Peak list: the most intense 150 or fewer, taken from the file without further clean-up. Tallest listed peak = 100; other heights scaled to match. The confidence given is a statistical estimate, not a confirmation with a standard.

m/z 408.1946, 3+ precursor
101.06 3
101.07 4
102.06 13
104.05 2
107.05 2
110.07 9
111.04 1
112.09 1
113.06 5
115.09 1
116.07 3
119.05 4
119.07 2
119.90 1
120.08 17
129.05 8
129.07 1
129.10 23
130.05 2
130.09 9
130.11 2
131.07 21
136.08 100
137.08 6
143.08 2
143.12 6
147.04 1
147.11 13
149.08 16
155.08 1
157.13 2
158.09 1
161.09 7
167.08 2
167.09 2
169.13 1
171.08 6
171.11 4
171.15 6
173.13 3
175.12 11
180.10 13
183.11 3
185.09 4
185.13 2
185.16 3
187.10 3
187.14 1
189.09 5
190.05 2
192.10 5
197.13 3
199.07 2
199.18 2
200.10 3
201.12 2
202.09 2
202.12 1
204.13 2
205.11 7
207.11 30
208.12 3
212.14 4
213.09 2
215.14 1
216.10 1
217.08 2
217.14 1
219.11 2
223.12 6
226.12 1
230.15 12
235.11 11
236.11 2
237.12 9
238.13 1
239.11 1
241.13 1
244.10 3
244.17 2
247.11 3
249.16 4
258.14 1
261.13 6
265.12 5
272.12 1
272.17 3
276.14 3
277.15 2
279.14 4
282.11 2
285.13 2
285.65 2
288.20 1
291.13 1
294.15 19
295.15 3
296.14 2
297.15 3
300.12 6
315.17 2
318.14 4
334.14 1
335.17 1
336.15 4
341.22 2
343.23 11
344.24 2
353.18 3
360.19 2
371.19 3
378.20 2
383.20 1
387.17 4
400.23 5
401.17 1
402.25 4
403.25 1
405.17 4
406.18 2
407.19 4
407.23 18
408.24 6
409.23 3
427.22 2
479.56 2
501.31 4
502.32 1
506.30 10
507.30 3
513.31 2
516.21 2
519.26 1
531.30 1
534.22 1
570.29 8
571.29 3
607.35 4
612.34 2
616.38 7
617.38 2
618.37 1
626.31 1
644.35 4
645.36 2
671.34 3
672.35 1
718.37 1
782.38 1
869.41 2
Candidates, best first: {"AYTSETYLM(+15.99)K": 0.99}
Modified residues: oxidation on M9; Chemical formula: C54H83N11O19S; Theoretical neutral mass: 1221.5587 Da; Mass error: +2.6 ppm; Intensity explained: 43%; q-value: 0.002
Peak annotations:
147.11  y1 +K
294.15  y2 +M(+15.99)
570.29  y4 +YL
285.65  y4²⁺
671.34  y5 +T
235.11  b2 +AY
336.15  b3 +T
129.10  y1-H2O
130.09  y1-NH3
230.15  y2-CH4SO
276.14  y2-H2O
343.23  y3-CH4SO
506.30  y4-CH4SO
869.41  y7-H2O
318.14  b3-H2O
405.17  b4-H2O
534.22  b5-H2O
207.11  a2
360.19  int(TYL-H2O)
378.20  int(TYL)
102.06  E immonium
104.05  M immonium
136.08  Y immonium
130.11  y1-H2O M+1
137.08  Y immonium M+1
208.12  a2 M+1
236.11  b2 M+1
295.15  y2 M+1
344.24  y3-CH4SO M+1
406.18  b4-H2O M+1
507.30  y4-CH4SO M+1
571.29  y4 M+1
672.35  y5 M+1

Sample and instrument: The biological source of the sample is Homo sapiens. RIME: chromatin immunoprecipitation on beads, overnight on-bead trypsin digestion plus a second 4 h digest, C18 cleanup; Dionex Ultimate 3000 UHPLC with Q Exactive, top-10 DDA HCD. Peptides were generated by digestion with trypsin. Instrument = Q Exactive; fragmentation = HCD.